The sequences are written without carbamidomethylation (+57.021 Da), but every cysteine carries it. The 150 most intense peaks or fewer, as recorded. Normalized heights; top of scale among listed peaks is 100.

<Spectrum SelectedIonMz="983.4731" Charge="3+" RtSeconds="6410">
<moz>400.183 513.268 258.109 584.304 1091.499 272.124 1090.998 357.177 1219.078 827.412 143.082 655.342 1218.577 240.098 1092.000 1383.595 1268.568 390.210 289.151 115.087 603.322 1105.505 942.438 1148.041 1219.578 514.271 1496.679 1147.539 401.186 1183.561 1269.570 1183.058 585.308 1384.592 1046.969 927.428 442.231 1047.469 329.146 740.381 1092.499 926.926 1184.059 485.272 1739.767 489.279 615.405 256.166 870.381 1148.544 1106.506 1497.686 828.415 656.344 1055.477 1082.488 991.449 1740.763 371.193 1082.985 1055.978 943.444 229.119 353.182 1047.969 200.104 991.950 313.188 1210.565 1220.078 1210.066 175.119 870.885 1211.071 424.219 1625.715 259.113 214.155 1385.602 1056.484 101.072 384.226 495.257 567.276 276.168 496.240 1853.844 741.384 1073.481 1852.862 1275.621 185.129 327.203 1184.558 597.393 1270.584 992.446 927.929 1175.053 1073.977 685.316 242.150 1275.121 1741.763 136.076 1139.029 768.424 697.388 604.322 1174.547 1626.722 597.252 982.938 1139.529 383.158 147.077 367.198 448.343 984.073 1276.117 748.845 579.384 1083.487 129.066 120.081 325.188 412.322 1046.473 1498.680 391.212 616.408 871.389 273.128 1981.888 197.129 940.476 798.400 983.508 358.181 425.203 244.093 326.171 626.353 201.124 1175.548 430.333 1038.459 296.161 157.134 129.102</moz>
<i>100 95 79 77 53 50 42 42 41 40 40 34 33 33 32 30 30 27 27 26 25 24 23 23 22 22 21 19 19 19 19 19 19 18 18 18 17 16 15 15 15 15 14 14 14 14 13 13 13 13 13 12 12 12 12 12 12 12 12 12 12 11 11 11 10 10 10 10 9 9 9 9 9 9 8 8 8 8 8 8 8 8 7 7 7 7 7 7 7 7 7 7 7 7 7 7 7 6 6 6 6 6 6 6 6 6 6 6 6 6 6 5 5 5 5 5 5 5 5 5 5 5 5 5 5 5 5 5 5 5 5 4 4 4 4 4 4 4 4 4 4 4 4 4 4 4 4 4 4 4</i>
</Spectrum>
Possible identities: {"[Carbamyl]-VEQIAAIAQELNELDYYDSHNVNTR": "99%"}
PTMs: carbamylation on the N-terminus
Formula: C126H194N36O46
Calculated monoisotopic mass: 2947.3948 Da
Precursor error: +0.9 ppm
Bond coverage: 24 of 24
Precursor neutral mass: 2947.397 Da
Peaks accounted for: 400.183 b3 | 513.268 b4 | 258.109 internal EQ | 584.304 b5 | 1091.499 y18^2 13C | 272.124 b2 | 1090.998 y18^2 | 357.177 internal ELN | 1219.078 y21^2 13C | 827.412 y7 | 143.082 b1 | 655.342 b6 | 1218.577 y21^2 | 240.098 internal EQ-H2O | 1092.000 y18^2 13C2 | 1383.595 y11 | 1268.568 y10 | 390.210 y3 | 115.087 a1 | 603.322 y5 | 1105.505 y9 | 942.438 y8 | 1148.041 y19^2 13C | 1219.578 y21^2 13C2 | 514.271 b4 13C | 1496.679 y12 | 1147.539 y19^2 | 401.186 b3 13C | 1183.561 y20^2 13C | 1269.570 y10 13C | 1183.058 y20^2 | 585.308 b5 13C | 1384.592 y11 13C | 1046.969 y17-NH3^2 | 927.428 y15^2 13C | 442.231 internal EQIA | 1047.469 y17-NH3^2 13C | 329.146 internal AQE | 740.381 y6 | 1092.499 y18^2 13C3 | 926.926 y15^2 | 1184.059 y20^2 13C2 | 485.272 a4 | 1739.767 y14 | 489.279 y4 | 256.166 internal IAA | 870.381 y14^2 | 1148.544 y19^2 13C2 | 1106.506 y9 13C | 1497.686 y12 13C | 828.415 y7 13C | 656.344 b6 13C | 1055.477 y17^2 | 1082.488 y18-NH3^2 | 991.449 y16^2 | 1740.763 y14 13C | 371.193 internal EQI | 1082.985 y18-NH3^2 13C | 1055.978 y17^2 13C | 943.444 y8 13C | 229.119 internal LD | 353.182 internal EQI-H2O | 1047.969 y17-NH3^2 13C2 | 200.104 internal AQ | 991.950 y16^2 13C | 313.188 internal QIA | 1210.565 y21-NH3^2 13C | 1220.078 y21^2 13C3 | 1210.066 y21-NH3^2 | 175.119 y1 | 870.885 y14^2 13C | 1211.071 y21-NH3^2 13C2 | 1625.715 y13 | 259.113 internal EQ 13C | 214.155 internal QI-CO | 1385.602 y11 13C2 | 1056.484 y17^2 13C2 | 101.072 imm Q | 384.226 internal QIAA | 495.257 b4-H2O | 567.276 b5-NH3 | 276.168 y2 | 496.240 b4-NH3 | 741.384 y6 13C | 1852.862 y15 | 1275.621 y22^2 13C | 185.129 internal IA | 327.203 internal AAIA | 1184.558 y20^2 13C3 | 1270.584 y10 13C2 | 992.446 y16^2 13C2 | 927.929 y15^2 13C2 | 1175.053 y20-NH3^2 13C | 242.150 internal QI | 1275.121 y22^2 | 1741.763 y14 13C2 | 136.076 imm Y | 1139.029 y19-NH3^2 | 768.424 b7 | 604.322 y5 13C | 1174.547 y20-NH3^2 | 1626.722 y13 13C | 1139.529 y19-NH3^2 13C | 383.158 b3-NH3 | 1276.117 y22^2 13C2 | 748.845 y12^2 | 1083.487 y18-NH3^2 13C2 | 1046.473 y17-H2O^2 | 1498.680 y12 13C2 | 391.212 y3 13C | 871.389 y14^2 13C2 | 273.128 b2 13C | 1981.888 y16 | 358.181 internal ELN 13C | 244.093 internal NE | 201.124 internal LD-CO | 1175.548 y20-NH3^2 13C2 | 157.134 internal IA-CO

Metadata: Organism(s): Homo sapiens. Sample conditions: material: kidney tissue; method: LC-MS/MS, Q Exactive HF. enzyme=trypsin. For these spectra the fragmentation method was HCD.